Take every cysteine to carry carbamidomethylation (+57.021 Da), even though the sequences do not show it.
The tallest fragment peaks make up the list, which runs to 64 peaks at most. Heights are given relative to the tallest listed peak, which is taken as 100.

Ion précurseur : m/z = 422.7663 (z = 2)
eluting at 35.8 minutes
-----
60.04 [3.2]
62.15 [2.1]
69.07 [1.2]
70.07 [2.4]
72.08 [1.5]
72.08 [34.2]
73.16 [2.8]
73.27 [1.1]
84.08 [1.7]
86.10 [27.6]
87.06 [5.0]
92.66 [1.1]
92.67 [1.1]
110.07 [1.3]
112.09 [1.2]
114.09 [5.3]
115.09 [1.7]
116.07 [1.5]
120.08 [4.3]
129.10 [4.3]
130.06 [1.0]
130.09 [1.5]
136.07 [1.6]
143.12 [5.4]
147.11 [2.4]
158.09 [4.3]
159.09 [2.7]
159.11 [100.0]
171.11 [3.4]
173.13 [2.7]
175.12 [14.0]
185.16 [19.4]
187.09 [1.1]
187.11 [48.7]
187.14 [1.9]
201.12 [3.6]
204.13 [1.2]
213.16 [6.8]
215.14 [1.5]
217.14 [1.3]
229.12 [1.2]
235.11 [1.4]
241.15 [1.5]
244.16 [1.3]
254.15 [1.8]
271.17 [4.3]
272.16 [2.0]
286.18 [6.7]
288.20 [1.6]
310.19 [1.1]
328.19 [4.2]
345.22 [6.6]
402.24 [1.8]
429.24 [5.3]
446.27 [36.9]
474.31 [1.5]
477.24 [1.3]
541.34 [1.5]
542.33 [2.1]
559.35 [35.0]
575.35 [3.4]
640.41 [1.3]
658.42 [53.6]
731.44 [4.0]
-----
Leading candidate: SVVITGLR (almost certain, 99%)
Calculated monoisotopic mass: 843.5178 Da
Mass error: +0.3 ppm
Share of listed intensity explained: 85%
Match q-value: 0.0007
Taxon: Homo sapiens
Precursor neutral mass: 843.518 Da
Specificity: one end was not made by the enzyme
Order taken from the database: S1-V2
Peaks accounted for: [(60.04, "a1"), (72.08, "immonium V"), (86.10, "immonium L/I"), (112.09, "immonium R-NH3"), (143.12, "internal-GL-CO"), (158.09, "y1-NH3"), (159.11, "a2"), (171.11, "internal-GL"), (175.12, "y1"), (185.16, "internal-VI-CO"), (187.11, "b2"), (187.14, "internal-IT-CO"), (213.16, "internal-VI"), (215.14, "internal-IT"), (254.15, "internal-ITG-H2O"), (271.17, "y2-NH3"), (272.16, "internal-ITG"), (286.18, "b3"), (288.20, "y2"), (328.19, "y3-NH3"), (345.22, "y3"), (429.24, "y4-NH3"), (446.27, "y4"), (541.34, "y5-H2O"), (559.35, "y5"), (640.41, "y6-H2O"), (658.42, "y6")]

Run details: Taxonomy: Homo sapiens. The protease used was trypsin. Run on Q Exactive, fragmented with HCD.